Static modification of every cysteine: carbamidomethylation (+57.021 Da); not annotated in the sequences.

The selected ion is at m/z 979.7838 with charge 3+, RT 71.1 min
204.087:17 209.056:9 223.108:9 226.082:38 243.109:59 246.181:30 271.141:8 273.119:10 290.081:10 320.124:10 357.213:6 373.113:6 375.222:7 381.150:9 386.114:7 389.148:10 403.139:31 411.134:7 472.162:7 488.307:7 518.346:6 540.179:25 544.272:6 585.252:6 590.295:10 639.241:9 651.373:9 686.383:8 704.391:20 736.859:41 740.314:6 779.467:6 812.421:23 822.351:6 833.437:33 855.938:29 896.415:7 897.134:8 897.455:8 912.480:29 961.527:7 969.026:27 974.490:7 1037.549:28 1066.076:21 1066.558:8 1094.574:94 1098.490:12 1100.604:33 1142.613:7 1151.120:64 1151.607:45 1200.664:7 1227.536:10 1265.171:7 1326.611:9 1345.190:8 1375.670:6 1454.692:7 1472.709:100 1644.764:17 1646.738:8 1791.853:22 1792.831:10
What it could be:
#1 NQCSITATNGVFGDPCDGTYKYLEVK (confidence 90%)
Chemical formula: C126H193N33O44S2 | Precursor mass error: -0.8 ppm | Intensity explained: 41% | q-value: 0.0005 | Source protein: SUEL-type lectin domain-containing protein (DPMN_096339, A0A9D4L9P8) | Residues: 340-365 | Stretches of unproven order: N1-Q2, S4-V11, G13-D14, C16-D17, G18-Y20, V25-K26
Peak assignments: y12+ 1472.709; b2+ 243.109; y12++ 736.859; b2-NH3+ 226.082; y9+ 1100.604; b3+ 403.139; y2+ 246.181; y15+ 1791.853; y14+ 1644.764; int. TNG 273.119; int. FGD 320.124; y5+ 651.373; int. NGV 271.141; y12-H2O+ 1454.692; b3-NH3+ 386.114; y15++ 896.415; y3+ 375.222; y4+ 488.307; b4-H2O+ 472.162; y3-H2O+ 357.213; y6+ 779.467; b5-H2O+ 585.252; y11+ 1375.670

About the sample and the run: Derived from Dreissena polymorpha. Digested with trypsin. Analysis was carried out on Q Exactive HF.